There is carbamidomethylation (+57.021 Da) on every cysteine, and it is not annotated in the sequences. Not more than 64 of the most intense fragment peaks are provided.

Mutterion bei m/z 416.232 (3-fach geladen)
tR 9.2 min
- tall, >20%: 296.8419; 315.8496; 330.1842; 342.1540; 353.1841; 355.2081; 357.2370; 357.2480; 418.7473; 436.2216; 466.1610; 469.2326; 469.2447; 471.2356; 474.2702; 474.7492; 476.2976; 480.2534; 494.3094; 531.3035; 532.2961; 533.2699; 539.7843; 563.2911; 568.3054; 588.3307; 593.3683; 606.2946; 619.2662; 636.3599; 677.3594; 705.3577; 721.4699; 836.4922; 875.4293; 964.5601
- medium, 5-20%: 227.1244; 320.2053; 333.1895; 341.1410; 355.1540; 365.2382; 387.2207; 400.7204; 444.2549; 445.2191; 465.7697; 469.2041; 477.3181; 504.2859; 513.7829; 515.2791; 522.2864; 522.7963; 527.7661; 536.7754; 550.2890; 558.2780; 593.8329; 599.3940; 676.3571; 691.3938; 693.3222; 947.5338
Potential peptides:
* ANPQDKVHPIK, probability 99%
Modifications: none
Formula: C55H91N17O16
Calculated monoisotopic mass: 1245.6830 Da
Cleavages seen: 8 of 10
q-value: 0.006
Source protein: ARF GTPase-activating protein GIT1 (Git1, Q9Z272)
Protein's organism: Rattus norvegicus
Neutral mass: 1245.674 Da
Peak labels: {"internal PQD": 341.14, "y(3)+": 357.25, "y(7)++": 418.75, "y(8)-NH3++": 474.27, "y(4)-H2O+": 476.30, "internal DKVH": 480.25, "y(4)+": 494.31, "y(9)-NH3++": 522.80, "y(9)++": 531.30, "internal PQDKV": 568.31, "y(10)++": 588.33, "y(5)+": 593.37, "y(6)+": 721.47, "y(7)+": 836.49, "y(8)-NH3+": 947.53, "y(8)+": 964.56}

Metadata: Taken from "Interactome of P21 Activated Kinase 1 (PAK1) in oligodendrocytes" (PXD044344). This sample is of Rattus norvegicus origin. Digest: trypsin. The experiment used timsTOF Pro as its mass spectrometer.